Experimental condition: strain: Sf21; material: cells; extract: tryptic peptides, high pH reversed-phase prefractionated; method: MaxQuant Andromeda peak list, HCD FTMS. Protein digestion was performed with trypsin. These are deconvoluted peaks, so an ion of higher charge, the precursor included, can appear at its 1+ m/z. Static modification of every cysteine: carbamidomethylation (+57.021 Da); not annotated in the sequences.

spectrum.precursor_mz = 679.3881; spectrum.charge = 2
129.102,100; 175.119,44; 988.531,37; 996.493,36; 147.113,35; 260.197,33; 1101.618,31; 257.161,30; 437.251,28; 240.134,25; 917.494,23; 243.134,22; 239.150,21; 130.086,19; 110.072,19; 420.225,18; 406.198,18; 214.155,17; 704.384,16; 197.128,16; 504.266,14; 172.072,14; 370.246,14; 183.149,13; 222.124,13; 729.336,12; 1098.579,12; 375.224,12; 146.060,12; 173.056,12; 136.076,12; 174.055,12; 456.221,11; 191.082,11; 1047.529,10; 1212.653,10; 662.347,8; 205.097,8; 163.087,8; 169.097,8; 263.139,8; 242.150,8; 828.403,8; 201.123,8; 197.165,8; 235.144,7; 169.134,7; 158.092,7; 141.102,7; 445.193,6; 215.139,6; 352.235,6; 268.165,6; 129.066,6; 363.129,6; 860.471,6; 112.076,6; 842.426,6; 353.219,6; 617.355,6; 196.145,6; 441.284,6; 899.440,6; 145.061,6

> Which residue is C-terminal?
Lysine (K).

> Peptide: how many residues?
Length: 13 residues.

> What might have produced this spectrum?
- KQIAGGVSIEDLK | 99%

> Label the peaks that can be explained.
y1-H2O (129.102) | y1-NH3 (130.086) | y1 (147.113) | b2-H2O (239.150) | b2-NH3 (240.134) | internal IAG (242.150) | b2 (257.161) | y2 (260.197) | b3-H2O (352.235) | b3-NH3 (353.219) | b3 (370.246) | y3 (375.224) | b4 (441.284) | internal SIED (445.193) | y4 (504.266) | y5 (617.355) | y6 (704.384) | y8 (860.471) | y9 (917.494) | y10 (988.531) | b11 (1098.579) | y11 (1101.618) | y12-NH3 (1212.653)

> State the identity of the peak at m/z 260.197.
The ion y2 gives the peak at m/z 260.197; it corresponds to the last 2 residues (LK), charge 1+.

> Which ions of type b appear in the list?
b2, b3, b4 and b11.